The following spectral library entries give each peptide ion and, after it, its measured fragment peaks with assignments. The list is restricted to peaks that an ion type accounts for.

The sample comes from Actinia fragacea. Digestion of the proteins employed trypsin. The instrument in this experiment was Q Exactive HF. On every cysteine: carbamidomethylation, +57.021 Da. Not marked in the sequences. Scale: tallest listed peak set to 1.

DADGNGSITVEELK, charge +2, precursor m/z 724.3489
102.055 (0.09) "imm. E"
129.102 (0.76) "y1-H2O"
130.086 (0.22) "y1-NH3"
147.112 (0.41) "y1"
159.076 (0.97) "a2"
169.060 (0.09) "b2-H2O"
173.055 (0.10) "internal DG"
187.071 (0.81) "b2"
197.127 (0.09) "internal IT-H2O"
201.122 (0.17) "internal SI"
215.138 (0.13) "internal IT"
229.093 (0.08) "internal GNG"
243.133 (0.08) "internal EL"
244.094 (0.08) "internal ADG"
260.196 (0.40) "y2"
287.097 (0.10) "internal DGN"
302.097 (0.39) "b3"
371.228 (0.12) "y3-H2O"
389.238 (0.24) "y3"
456.134 (0.14) "b5-NH3"
473.163 (0.08) "b5"
513.157 (0.11) "b6-NH3"
518.279 (0.44) "y4"
573.799 (0.13) "y11++"
600.186 (0.09) "b7-NH3"
617.216 (0.09) "b7"
617.346 (0.35) "y5"
712.282 (0.07) "b8-H2O"
718.395 (0.92) "y6"
831.477 (0.56) "y7"
918.513 (0.34) "y8"
975.532 (1.00) "y9"
1089.575 (0.20) "y10"
1129.572 (0.10) "y11-NH3"
1146.592 (0.31) "y11"
1244.586 (0.10) "y12-NH3"
1245.596 (0.13) "y12-NH3 M+1"
1261.616 (0.20) "y12"
Match probability: 99%

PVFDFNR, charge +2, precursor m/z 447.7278
112.087 (0.03) "imm. R-NH3"
120.081 (0.52) "imm. F"
158.092 (0.04) "y1-NH3"
169.133 (1.00) "a2"
175.118 (0.17) "y1"
197.128 (0.29) "b2"
235.107 (0.09) "internal FD-CO"
262.118 (0.02) "internal FN"
263.102 (0.04) "internal FD"
272.134 (0.08) "y2-NH3"
289.161 (0.03) "y2"
362.170 (0.02) "internal VFD"
410.169 (0.01) "internal FDF"
419.202 (0.05) "y3-NH3"
436.229 (0.44) "y3"
459.222 (0.01) "b4"
534.229 (0.02) "y4-NH3"
551.255 (0.17) "y4"
680.315 (0.02) "y5-H2O"
681.296 (0.06) "y5-NH3"
698.323 (0.99) "y5"
780.370 (0.01) "y6-NH3"
797.391 (0.43) "y6"
Match probability: 99%

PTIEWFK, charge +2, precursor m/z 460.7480
102.055 (0.02) "imm. E"
120.081 (1.00) "imm. F"
129.102 (0.32) "y1-H2O"
130.086 (0.16) "y1-NH3"
147.112 (0.40) "y1"
159.091 (0.22) "imm. W"
171.112 (0.32) "a2"
181.096 (0.11) "b2-H2O"
199.107 (0.17) "b2"
276.170 (0.03) "y2-H2O"
284.197 (0.04) "a3"
294.180 (0.32) "y2"
312.189 (0.03) "b3"
344.180 (0.11) "internal TIE"
429.212 (0.04) "internal IEW"
441.234 (0.06) "b4"
480.258 (0.21) "y3"
530.259 (0.10) "internal TIEW"
591.289 (0.08) "y4-H2O"
609.301 (0.18) "y4"
722.382 (0.18) "y5"
823.433 (0.33) "y6"
Match probability: 99%

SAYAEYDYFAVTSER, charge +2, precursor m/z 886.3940
102.055 (0.25) "imm. E"
136.075 (1.00) "imm. Y"
175.118 (0.35) "y1"
322.139 (0.45) "b3"
492.239 (0.34) "y4"
662.342 (0.35) "y6"
809.406 (0.46) "y7"
1087.506 (0.28) "y9"
1250.556 (0.67) "y10"
1379.605 (0.37) "y11"
1450.648 (0.37) "y12"
Match probability: 99%

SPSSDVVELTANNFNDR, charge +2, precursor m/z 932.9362
120.081 (0.17) "imm. F"
157.096 (0.25) "a2"
175.118 (0.39) "y1"
185.092 (0.18) "b2"
229.117 (0.19) "internal VE"
254.112 (0.23) "b3-H2O"
272.123 (0.15) "b3"
273.118 (0.33) "y2-NH3"
387.149 (0.26) "internal PSSD"
456.169 (0.14) "b5-H2O"
474.181 (0.55) "b5"
486.217 (0.23) "internal PSSDV"
545.253 (0.23) "a6"
555.237 (0.25) "b6-H2O"
573.249 (0.33) "b6"
850.375 (0.29) "y7"
951.423 (0.92) "y8"
1064.509 (0.70) "y9"
1193.550 (0.99) "y10"
1292.617 (1.00) "y11"
1391.673 (0.35) "y12"
1506.712 (0.30) "y13"
Match probability: 99%